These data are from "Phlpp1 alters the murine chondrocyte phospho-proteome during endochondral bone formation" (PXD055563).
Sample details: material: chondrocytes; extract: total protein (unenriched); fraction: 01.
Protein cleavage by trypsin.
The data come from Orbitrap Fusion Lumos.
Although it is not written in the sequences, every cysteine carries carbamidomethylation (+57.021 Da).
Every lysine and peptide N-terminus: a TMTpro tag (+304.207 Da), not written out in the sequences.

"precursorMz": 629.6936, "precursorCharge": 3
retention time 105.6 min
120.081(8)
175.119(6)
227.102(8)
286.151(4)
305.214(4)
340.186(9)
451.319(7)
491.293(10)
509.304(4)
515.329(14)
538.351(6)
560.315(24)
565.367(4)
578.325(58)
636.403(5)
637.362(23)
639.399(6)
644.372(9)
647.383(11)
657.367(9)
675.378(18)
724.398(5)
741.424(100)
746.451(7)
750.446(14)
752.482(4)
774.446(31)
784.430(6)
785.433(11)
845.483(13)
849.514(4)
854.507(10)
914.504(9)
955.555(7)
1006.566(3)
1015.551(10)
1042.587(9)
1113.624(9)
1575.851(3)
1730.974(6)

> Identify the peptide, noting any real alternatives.
WSPVASTLPELVQR, probability 99%

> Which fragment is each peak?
{"175.119": "y1", "227.102": "int. PE", "286.151": "y2-NH3", "305.214": "cleaved tag", "340.186": "int. LPE", "491.293": "b1", "515.329": "y4", "560.315": "b2-H2O", "578.325": "b2", "644.372": "y5", "647.383": "a3", "657.367": "b3-H2O", "675.378": "b3", "724.398": "y6-NH3", "741.424": "y6", "746.451": "a4", "774.446": "b4", "845.483": "b5", "854.507": "y7", "914.504": "b6-H2O", "955.555": "y8", "1015.551": "b7-H2O", "1042.587": "y9", "1113.624": "y10"}
Looks chimeric with: FLANVSTVLTSK, 3+, precursor 630.05. Ions: y1 451.319, y2 538.351, b2 565.367, b3 636.403, y3 639.399, b4 750.446, y4 752.482, b5 849.514